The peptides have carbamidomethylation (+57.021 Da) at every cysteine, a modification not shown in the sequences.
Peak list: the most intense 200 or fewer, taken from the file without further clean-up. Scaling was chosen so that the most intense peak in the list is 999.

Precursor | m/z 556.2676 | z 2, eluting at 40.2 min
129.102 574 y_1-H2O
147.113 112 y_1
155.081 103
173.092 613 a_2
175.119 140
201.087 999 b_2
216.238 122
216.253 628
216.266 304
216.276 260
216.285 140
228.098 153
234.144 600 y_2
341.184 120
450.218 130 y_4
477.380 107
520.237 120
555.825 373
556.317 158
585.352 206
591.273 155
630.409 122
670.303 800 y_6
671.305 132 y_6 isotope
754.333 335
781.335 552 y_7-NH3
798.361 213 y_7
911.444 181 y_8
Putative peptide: AEIQGYTDSK
Certainty: near certain, 99%
Mods: none; Elemental formula: C47H74N12O19; Calculated monoisotopic mass: 1110.5193 Da; Error: +1.2 ppm; Cleavages seen: 6 of 9; Precursor neutral mass: 1110.521 Da

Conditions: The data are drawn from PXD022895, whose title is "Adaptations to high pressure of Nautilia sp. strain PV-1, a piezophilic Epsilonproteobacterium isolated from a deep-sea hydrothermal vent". In terms of species, the sample is from Nautilia sp. PV-1. The sample: strain: PV-1; material: cells; genome: NZ_CP026530. Protease for the digest: trypsin. Acquisition instrument: Q Exactive HF.